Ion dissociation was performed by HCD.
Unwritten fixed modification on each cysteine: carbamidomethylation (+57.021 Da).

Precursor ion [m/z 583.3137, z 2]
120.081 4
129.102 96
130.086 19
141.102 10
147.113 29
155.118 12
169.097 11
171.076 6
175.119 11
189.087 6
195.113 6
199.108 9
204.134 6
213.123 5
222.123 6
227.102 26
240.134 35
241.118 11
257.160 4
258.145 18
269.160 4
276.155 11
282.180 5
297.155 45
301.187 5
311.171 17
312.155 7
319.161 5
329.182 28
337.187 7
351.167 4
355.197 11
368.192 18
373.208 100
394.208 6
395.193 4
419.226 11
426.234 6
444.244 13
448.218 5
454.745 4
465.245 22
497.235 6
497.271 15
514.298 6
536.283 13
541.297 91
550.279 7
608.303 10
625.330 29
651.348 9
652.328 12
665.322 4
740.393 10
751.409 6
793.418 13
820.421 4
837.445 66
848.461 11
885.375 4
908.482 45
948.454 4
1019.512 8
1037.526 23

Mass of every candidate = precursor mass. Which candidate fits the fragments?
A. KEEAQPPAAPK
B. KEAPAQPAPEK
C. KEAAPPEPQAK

B, peptide KEAPAQPAPEK.

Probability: 0.99
Labelled peaks:
147.113 → y1
276.155 → y2
373.208 → y3
444.244 → y4
541.297 → y5
740.393 → y7
837.445 → y8
419.226 → y8²⁺
908.482 → y9
454.745 → y9²⁺
1037.526 → y10
258.145 → b2
329.182 → b3
426.234 → b4
497.271 → b5
625.330 → b6
793.418 → b8
1019.512 → b10
129.102 → y1-H2O
130.086 → y1-NH3
355.197 → y3-H2O
651.348 → y6-H2O
652.328 → y6-NH3
820.421 → y8-NH3
240.134 → b2-H2O
241.118 → b2-NH3
311.171 → b3-H2O
312.155 → b3-NH3
608.303 → b6-NH3
301.187 → a3
141.102 → int. AP-CO
169.097 → int. AP
199.108 → int. PE-CO
227.102 → int. PE
297.155 → int. PAQ
368.192 → int. APAQ
394.208 → int. PAQP
395.193 → int. PAPE
465.245 → int. PAQPA